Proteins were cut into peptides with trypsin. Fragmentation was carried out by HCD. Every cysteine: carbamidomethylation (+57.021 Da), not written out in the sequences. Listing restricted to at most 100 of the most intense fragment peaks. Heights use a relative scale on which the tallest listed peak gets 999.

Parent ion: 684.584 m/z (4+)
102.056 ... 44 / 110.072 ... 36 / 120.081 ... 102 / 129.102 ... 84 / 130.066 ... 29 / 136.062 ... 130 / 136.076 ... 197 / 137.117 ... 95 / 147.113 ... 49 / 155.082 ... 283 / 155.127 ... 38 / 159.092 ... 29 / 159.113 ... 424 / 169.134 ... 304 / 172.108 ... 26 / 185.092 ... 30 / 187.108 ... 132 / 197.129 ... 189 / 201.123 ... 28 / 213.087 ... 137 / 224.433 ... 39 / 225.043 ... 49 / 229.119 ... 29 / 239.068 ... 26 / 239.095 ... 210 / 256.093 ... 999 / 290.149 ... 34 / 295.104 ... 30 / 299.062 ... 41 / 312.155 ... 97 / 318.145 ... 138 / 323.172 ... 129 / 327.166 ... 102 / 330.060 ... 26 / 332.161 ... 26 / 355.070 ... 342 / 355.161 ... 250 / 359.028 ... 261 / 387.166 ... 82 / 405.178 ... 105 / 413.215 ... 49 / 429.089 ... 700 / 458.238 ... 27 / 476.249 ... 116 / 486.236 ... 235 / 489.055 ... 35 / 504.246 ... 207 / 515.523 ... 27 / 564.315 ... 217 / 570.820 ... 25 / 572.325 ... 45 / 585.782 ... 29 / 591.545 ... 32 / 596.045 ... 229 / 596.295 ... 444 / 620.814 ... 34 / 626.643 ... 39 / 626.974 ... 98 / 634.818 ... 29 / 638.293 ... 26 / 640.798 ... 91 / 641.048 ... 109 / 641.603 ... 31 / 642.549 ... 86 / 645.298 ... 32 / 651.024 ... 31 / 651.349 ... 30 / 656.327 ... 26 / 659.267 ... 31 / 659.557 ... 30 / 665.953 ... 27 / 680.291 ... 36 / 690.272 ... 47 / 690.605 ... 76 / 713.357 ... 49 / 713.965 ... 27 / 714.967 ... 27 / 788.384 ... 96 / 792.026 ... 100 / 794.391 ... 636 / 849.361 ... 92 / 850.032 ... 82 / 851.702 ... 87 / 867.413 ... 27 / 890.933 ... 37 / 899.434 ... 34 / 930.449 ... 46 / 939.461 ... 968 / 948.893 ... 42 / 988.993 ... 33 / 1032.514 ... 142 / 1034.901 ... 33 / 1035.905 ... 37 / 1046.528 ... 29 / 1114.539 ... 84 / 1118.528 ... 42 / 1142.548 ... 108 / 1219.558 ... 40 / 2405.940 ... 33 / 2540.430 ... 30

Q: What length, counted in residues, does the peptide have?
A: Number of residues: 25.

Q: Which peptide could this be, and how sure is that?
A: [Carbamyl]-DPVPGYSVPAAEHSTITAWGKDHEK 99%

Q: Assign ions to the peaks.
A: 256.093 (b2), 939.461 (y17++), 794.391 (y22+++), 596.295 (y22++++ isotope), 355.161 (b3), 596.045 (y22++++), 504.246 (int(PGYSV)), 136.076 (Y immonium), 1032.514 (y19++), 318.145 (int(PGY)), 1142.548 (y21++), 405.178 (int(PGYS)), 327.166 (a3), 129.102 (y1-H2O), 713.357 (y6), 413.215 (y3), 147.113 (y1), 930.449 (y17-H2O++), 102.056 (E immonium), 626.643 (y17+++), 890.933 (y16++), 110.072 (H immonium), 620.814 (y23++++), 899.434 (y7), 988.993 (y18++), 130.066 (y2-NH3++), 159.092 (W immonium), 634.818 (y11-NH3++), 458.238 (y12+++)